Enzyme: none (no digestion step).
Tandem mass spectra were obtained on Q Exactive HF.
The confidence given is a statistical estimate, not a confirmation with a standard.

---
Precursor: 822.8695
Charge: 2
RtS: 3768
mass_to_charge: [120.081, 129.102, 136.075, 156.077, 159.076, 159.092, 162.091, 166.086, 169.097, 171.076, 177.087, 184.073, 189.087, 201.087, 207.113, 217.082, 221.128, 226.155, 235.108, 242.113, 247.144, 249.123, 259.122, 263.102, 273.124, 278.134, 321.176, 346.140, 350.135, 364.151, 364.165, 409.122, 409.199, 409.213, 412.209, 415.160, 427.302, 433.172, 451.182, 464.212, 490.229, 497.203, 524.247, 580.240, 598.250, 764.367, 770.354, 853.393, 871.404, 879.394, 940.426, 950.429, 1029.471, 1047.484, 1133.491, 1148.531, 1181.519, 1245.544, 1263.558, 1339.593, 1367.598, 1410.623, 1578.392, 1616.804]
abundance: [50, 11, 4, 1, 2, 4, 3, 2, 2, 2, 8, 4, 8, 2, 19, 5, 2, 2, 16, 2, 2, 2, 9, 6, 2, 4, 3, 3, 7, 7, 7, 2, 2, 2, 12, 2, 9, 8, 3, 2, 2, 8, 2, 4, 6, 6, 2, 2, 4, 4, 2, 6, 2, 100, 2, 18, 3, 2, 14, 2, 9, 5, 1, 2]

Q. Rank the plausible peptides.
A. FSFDTPADRSGWTSA [almost certain, 99%]

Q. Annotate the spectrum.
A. 120.081 [immonium F]; 159.076 [y2-H2O+]; 159.092 [immonium W]; 169.097 [int. PA]; 171.076 [int. TS-H2O]; 177.087 [y2+]; 189.087 [int. TS]; 207.113 [a2+]; 217.082 [int. DT]; 235.108 [b2+]; 263.102 [int. FD]; 278.134 [y3+]; 346.140 [int. FDT-H2O]; 350.135 [int. SFD]; 364.151 [int. FDT]; 364.165 [b3-H2O+]; 451.182 [int. SFDT]; 464.212 [y4+]; 497.203 [b4+]; 524.247 [y10++]; 580.240 [b5-H2O+]; 598.250 [b5+]; 764.367 [y7+]; 879.394 [y8+]; 950.429 [y9+]; 1029.471 [y10-H2O+]; 1047.484 [y10+]; 1148.531 [y11+]; 1181.519 [b11+]; 1245.544 [y12-H2O+]; 1263.558 [y12+]; 1367.598 [b12+]; 1410.623 [y13+]

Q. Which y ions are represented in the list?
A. y2, y3, y4, y7, y8, y9, y10, y11, y12 and y13.

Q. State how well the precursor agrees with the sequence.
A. Against the calculated m/z of 822.8681, the error is +1.7 ppm.